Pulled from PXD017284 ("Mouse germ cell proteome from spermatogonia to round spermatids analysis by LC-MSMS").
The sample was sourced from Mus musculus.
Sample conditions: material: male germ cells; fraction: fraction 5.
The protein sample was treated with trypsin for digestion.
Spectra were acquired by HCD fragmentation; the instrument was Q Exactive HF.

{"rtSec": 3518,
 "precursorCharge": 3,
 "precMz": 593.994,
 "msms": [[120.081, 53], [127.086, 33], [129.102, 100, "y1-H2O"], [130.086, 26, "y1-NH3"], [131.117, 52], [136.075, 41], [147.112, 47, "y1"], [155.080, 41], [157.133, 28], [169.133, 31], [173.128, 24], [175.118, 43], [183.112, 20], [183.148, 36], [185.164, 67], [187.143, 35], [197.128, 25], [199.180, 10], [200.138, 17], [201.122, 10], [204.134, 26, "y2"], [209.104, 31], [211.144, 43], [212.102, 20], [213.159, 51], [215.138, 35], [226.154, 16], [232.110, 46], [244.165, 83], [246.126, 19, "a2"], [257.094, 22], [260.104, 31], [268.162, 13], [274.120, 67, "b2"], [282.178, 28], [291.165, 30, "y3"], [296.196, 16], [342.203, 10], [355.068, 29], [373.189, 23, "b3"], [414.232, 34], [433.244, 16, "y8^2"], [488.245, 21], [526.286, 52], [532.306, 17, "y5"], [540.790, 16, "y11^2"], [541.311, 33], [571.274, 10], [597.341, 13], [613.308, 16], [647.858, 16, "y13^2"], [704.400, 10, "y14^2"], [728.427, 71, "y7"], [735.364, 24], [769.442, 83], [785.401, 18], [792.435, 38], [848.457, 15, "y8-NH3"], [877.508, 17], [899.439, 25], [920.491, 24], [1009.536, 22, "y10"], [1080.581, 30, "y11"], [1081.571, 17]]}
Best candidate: IC[Carbamidomethyl]VITLAGSHPVLQSGK
Confidence: very strong, 99%
Modified residues: carbamidomethylation on C2 | Molecular formula: C78H134N22O23S | Matched intensity: 27% | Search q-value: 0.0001 | From protein: Protein Abitram (Abitram, Q80ZQ9) | Taxon: Mus musculus | Precursor neutral mass: 1778.960 Da | Stretches of unproven order: I1-C2, T5-L6, G8-S9, P11-V12, L13-Q14